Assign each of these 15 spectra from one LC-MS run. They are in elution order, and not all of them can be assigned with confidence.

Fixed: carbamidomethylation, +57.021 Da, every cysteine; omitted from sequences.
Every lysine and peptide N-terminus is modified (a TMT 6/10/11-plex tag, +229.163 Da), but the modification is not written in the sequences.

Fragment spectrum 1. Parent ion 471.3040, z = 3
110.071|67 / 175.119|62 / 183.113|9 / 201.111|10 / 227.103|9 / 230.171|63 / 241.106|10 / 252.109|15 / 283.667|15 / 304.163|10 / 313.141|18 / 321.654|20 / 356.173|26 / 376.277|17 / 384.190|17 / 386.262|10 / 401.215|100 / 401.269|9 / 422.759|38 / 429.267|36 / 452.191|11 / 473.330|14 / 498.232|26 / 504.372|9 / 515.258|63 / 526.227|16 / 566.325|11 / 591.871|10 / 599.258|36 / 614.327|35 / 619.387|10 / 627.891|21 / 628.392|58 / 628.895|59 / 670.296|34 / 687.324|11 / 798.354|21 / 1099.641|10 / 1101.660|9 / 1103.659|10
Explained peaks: {"376.277": "y1 +K", "473.330": "y2 +P", "110.071": "immonium H", "230.171": "intact tag"}
Call: GHGKTPK
Posterior probability: 0.40

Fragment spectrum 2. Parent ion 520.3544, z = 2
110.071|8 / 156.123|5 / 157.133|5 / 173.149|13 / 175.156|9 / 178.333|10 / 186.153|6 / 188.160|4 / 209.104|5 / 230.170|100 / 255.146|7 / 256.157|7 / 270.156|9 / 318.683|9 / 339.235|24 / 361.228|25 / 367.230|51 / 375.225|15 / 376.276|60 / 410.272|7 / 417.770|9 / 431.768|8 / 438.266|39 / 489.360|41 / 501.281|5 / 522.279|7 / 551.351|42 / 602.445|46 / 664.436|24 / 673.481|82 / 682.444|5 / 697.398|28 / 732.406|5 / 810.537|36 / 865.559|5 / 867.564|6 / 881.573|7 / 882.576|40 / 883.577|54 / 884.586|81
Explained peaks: no ion series assigned
Call: unidentified

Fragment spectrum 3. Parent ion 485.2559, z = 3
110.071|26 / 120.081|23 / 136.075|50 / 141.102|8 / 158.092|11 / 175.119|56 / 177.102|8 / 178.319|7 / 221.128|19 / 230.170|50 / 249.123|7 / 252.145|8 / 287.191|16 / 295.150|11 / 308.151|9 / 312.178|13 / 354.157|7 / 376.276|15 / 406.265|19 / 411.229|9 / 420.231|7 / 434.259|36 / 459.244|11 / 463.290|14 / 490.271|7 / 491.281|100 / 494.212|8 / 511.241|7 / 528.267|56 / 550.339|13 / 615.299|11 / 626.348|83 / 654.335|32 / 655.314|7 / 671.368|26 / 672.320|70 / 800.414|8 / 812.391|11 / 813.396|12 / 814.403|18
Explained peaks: no ion series assigned
Call: unknown

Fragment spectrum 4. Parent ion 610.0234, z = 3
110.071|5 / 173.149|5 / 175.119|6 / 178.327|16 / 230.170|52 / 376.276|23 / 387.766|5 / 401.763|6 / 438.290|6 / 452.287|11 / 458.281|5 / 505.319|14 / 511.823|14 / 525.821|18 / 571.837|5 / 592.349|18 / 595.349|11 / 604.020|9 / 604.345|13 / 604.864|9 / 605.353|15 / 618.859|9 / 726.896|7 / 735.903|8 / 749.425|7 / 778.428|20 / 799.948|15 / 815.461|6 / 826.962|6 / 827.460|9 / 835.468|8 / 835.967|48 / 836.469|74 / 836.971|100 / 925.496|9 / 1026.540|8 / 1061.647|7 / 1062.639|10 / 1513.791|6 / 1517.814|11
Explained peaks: no ion series assigned
Call: unknown

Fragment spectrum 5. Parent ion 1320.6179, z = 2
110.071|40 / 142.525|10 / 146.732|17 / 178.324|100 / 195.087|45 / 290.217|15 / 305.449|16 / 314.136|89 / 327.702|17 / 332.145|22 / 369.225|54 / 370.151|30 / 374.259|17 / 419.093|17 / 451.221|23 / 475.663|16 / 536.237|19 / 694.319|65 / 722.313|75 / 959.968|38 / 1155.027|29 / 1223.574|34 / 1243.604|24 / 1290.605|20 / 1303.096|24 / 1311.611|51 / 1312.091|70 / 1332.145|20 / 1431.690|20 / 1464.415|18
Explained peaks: no ion series assigned
Call: no peptide assigned

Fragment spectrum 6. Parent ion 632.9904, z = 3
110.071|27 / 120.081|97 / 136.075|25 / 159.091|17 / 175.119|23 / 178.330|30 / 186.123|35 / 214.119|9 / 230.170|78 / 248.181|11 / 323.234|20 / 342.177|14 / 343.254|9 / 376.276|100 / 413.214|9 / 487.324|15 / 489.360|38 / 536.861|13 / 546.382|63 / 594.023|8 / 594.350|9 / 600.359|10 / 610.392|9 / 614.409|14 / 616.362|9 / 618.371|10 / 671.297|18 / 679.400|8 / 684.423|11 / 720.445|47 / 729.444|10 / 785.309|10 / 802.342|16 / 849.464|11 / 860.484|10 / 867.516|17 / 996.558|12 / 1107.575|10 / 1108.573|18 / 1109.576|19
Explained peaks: no ion series assigned
Call: none found

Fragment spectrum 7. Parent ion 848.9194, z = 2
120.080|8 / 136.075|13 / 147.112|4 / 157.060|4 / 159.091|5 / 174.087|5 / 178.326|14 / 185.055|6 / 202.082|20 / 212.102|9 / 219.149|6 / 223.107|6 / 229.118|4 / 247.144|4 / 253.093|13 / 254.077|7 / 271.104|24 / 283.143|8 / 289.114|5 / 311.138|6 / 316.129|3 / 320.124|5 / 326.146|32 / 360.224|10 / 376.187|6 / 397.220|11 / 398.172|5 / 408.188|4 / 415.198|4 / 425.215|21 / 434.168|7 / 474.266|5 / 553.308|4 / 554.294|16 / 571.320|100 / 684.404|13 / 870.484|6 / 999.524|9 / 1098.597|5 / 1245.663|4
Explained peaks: no ion series assigned
Call: no peptide assigned

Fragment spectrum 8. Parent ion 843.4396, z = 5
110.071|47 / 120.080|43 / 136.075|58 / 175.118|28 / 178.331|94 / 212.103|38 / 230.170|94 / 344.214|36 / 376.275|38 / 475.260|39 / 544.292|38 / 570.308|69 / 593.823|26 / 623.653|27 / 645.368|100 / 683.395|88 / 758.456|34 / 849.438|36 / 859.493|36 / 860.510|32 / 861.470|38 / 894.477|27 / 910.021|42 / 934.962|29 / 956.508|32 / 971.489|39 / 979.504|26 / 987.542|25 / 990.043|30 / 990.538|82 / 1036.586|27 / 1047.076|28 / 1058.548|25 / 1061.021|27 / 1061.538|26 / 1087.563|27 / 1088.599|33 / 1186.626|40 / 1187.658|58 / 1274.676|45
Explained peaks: no ion series assigned
Call: no reliable match

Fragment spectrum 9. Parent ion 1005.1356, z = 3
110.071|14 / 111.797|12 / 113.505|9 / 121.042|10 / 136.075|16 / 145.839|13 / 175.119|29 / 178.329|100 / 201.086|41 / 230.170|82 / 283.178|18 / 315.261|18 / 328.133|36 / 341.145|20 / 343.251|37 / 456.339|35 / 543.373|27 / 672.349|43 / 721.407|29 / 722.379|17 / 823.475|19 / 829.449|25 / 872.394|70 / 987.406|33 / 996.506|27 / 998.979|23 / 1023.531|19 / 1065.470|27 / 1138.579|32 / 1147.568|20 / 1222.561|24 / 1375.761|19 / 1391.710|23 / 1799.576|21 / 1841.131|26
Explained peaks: no ion series assigned
Call: not identified

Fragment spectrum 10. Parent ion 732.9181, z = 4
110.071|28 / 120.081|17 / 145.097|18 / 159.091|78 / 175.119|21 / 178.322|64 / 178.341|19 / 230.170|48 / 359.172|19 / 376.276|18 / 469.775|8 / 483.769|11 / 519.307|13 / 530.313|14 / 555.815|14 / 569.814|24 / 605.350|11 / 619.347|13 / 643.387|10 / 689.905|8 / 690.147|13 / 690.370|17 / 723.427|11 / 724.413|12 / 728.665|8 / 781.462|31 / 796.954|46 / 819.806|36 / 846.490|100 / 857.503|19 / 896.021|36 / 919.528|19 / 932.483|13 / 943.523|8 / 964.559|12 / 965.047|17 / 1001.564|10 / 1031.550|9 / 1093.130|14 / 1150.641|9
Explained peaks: no ion series assigned
Call: unassigned

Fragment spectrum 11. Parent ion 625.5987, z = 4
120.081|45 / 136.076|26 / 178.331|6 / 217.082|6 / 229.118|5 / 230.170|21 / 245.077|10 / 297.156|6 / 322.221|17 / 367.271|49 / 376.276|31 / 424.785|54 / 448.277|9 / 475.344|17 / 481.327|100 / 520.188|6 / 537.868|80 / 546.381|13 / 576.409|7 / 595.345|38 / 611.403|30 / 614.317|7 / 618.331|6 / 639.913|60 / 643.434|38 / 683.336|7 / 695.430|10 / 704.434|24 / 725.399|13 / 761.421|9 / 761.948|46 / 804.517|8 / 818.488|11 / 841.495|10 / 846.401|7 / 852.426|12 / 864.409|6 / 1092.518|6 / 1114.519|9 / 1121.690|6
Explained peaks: no ion series assigned
Call: unassigned

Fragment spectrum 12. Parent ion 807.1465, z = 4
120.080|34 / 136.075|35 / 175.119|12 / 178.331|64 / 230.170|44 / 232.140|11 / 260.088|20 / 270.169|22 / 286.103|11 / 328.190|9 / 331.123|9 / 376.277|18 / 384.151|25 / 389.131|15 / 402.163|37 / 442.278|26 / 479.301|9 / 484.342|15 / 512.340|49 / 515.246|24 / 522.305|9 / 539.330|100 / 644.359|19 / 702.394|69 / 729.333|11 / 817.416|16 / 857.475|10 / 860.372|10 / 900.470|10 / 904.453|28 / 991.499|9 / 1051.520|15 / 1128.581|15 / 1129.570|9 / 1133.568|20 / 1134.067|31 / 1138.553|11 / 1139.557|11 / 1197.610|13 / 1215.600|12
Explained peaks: no ion series assigned
Call: unidentified

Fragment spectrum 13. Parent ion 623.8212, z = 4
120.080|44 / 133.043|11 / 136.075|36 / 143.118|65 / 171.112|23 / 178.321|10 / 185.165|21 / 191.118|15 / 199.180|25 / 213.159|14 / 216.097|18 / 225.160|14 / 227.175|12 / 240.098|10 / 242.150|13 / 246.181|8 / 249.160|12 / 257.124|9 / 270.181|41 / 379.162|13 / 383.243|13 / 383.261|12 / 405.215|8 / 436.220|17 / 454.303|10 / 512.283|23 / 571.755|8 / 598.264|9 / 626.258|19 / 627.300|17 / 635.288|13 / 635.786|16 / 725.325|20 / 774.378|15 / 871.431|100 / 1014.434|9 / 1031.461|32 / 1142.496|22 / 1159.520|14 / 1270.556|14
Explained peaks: no ion series assigned
Call: none found

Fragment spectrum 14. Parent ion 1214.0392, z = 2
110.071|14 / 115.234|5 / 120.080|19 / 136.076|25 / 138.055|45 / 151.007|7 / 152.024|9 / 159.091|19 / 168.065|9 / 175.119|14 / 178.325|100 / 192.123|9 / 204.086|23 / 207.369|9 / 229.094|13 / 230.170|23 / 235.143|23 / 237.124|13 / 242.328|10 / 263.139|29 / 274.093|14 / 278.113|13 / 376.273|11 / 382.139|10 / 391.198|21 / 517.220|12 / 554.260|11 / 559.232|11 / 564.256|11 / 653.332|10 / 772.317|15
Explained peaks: no ion series assigned
Call: no confident match

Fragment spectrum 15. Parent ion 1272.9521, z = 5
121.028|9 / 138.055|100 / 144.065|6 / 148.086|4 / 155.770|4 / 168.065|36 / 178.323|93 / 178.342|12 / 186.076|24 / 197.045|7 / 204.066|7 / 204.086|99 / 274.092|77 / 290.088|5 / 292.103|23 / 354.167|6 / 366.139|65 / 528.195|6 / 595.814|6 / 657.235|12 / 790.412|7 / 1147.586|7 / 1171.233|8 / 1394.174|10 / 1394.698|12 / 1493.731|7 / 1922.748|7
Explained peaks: no ion series assigned
Call: unknown

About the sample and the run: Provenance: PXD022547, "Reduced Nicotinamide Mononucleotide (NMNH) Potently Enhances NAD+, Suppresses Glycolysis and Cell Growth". Organism(s): Homo sapiens. Conditions of this sample: material: cultured cells. Digestion of the proteins employed trypsin. Data were collected with HCD fragmentation on Orbitrap Fusion Lumos.